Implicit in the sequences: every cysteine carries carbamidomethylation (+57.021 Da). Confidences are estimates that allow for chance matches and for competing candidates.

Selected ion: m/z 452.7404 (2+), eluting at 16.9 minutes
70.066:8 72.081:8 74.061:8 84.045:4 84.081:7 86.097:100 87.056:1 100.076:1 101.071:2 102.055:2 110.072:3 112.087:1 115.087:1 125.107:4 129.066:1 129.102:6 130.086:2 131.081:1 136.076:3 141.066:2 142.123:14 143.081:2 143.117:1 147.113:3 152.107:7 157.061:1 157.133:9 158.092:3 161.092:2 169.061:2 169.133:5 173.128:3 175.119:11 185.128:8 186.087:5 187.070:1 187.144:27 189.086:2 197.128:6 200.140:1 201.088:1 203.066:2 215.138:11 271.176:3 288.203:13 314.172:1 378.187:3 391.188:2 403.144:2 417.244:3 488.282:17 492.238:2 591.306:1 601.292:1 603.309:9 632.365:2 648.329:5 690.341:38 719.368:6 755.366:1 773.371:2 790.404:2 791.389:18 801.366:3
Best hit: LTSDAELR
How sure: very high, 99%
PTMs: none
Calculated monoisotopic mass: 903.4662 Da
Backbone bonds with an ion: 7 of 7
From protein: Uncharacterized protein (HMP0721_1535, E6MHQ0)
Protein positions: 109-116
Residues whose order the peaks leave open: none
Identified fragments: {"175.119": "y1", "288.203": "y2", "417.244": "y3", "488.282": "y4", "603.309": "y5", "690.341": "y6", "791.389": "y7", "215.138": "b2", "158.092": "y1-NH3", "271.176": "y2-NH3", "773.371": "y7-H2O", "197.128": "b2-H2O", "187.144": "a2", "161.092": "internal TS-CO", "187.070": "internal DA", "189.086": "internal TS", "201.088": "internal AE", "203.066": "internal SD", "314.172": "internal AEL", "403.144": "internal SDAE", "74.061": "immonium T", "84.045": "immonium E-H2O", "86.097": "immonium L/I", "102.055": "immonium E", "112.087": "immonium R-NH3"}

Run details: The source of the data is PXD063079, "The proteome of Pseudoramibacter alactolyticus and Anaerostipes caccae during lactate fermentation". Species in the dataset: Anaerostipes caccae and Pseudoramibacter alactolyticus. Sample conditions: material: cells; time: mid-exponential phase. Proteins were subjected to digestion with trypsin. The spectra come from Q Exactive, and fragmentation was by HCD.